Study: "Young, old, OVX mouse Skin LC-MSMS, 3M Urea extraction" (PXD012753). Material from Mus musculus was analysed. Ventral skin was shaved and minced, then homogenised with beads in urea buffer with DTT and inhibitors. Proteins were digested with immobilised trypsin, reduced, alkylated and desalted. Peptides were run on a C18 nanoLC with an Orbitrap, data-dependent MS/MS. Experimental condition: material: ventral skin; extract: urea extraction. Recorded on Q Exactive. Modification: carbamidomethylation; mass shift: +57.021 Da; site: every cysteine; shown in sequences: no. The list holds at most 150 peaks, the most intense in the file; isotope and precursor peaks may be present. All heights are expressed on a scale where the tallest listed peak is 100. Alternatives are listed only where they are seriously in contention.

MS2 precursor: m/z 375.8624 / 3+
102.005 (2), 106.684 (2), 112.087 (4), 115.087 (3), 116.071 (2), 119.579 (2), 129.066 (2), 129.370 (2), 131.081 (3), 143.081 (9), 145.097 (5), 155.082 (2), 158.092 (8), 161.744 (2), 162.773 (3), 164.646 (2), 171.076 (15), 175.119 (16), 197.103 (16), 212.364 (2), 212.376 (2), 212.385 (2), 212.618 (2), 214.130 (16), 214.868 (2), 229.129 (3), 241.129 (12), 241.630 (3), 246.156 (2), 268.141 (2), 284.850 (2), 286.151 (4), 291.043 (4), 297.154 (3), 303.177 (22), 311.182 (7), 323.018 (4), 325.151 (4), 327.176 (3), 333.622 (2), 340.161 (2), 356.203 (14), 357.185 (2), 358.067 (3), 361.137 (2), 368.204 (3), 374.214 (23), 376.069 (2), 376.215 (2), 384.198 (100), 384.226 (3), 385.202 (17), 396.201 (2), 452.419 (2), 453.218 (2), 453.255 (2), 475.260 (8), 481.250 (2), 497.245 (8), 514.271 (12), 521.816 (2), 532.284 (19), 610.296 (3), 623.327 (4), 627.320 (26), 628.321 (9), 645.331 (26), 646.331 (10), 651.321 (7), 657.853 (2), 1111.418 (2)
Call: GRP(ox)GPP(ox)GTAGAR (confidence 0.55) / GRPGP(ox)P(ox)GTAGAR (confidence 0.40)
Protein: Collagen alpha-1(I) chain (Col1a1, P11087); Species: Mus musculus
Marked peaks (best match):
m/z 112.087: immonium R-17
m/z 129.066: int. AG
m/z 143.081: int. P(ox)G-28
m/z 155.082: int. GP
m/z 158.092: y1-17
m/z 171.076: int. P(ox)G
m/z 175.119: y1
m/z 197.103: b2-17
m/z 214.130: b2
m/z 229.129: y2-17
m/z 241.129: b5(2+)
m/z 241.630: b5(2+)+i
m/z 246.156: y2
m/z 286.151: y3-17
m/z 303.177: y3
m/z 325.151: int. GPP(ox)G
m/z 327.176: b3
m/z 356.203: y4-18
m/z 357.185: y4-17
m/z 374.214: y4
m/z 384.198: b4
m/z 385.202: b4+i
m/z 453.255: a5
m/z 475.260: y5
m/z 481.250: b5
m/z 514.271: y6-18
m/z 532.284: y6
m/z 623.327: a7
m/z 627.320: y7-18
m/z 628.321: y7-18+i
m/z 645.331: y7
m/z 646.331: y7+i
m/z 651.321: b7